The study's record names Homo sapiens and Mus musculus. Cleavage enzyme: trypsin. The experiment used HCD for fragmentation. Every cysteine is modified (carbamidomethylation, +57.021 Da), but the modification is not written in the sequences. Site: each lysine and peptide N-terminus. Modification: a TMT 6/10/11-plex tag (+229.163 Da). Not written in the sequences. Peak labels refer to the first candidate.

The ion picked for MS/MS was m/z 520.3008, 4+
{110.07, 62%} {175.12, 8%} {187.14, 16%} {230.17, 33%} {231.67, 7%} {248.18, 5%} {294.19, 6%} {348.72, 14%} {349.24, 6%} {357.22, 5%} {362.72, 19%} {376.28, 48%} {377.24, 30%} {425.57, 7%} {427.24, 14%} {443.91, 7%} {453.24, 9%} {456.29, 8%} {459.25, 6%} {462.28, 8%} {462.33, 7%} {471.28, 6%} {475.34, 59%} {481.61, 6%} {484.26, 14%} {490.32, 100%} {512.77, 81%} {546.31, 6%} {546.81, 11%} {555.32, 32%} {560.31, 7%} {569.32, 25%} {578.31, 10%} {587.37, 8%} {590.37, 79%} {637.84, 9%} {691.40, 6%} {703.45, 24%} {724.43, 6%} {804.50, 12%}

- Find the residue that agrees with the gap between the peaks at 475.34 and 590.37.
  With a residue mass of 115.03, aspartate (D) matches the gap of 115.03.

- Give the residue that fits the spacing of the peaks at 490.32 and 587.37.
  The observed gap, 97.05, agrees with the residue mass of proline (P), 97.05.

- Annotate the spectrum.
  [(376.28, "y1 +K"), (475.34, "y2 +V"), (590.37, "y3 +D"), (703.45, "y4 +I"), (804.50, "y5 +T"), (471.28, "y6^2+ +H"), (377.24, "b1 +F"), (490.32, "b2 +I"), (587.37, "b3 +P"), (724.43, "b4 +H"), (362.72, "b4^2+"), (427.24, "b5^2+ +E"), (484.26, "b6^2+ +N"), (512.77, "b7^2+ +G"), (569.32, "b8^2+ +I"), (637.84, "b9^2+ +H"), (425.57, "b9^3+"), (459.25, "b10^3+ +T"), (462.28, "y6-18^2+"), (560.31, "b8-18^2+"), (462.33, "a2"), (110.07, "Imm-H"), (230.17, "tag ion")]

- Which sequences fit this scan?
  1. FIPHENGIHTIDVK, probability 0.99